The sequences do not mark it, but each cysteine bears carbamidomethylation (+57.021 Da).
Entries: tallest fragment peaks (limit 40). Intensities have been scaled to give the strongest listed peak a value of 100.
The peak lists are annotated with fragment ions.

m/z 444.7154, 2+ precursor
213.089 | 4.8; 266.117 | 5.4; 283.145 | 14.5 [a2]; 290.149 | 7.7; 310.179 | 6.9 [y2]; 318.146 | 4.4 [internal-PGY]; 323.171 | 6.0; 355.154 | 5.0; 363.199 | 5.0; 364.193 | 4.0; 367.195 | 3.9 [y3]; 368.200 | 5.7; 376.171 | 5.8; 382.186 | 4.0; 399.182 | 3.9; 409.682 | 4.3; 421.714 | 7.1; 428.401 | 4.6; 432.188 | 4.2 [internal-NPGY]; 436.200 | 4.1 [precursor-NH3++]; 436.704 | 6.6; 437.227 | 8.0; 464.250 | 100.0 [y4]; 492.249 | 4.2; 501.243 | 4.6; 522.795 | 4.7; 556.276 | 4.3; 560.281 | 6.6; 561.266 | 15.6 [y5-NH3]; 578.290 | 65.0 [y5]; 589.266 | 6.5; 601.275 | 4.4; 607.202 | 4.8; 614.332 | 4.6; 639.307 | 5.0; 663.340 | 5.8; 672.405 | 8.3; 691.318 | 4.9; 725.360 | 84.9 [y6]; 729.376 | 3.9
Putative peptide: YFNPGYK
Posterior probability: 0.99
PTMs: none
Calculated monoisotopic mass: 887.4178 Da
Cleavages seen: 5 of 6
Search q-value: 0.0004
Residues whose order the peaks leave open: Y6-K7

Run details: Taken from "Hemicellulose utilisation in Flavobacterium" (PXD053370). Taxonomy: Flavobacterium sp. F52. The protein sample was treated with trypsin for digestion. Instrument: Orbitrap Fusion.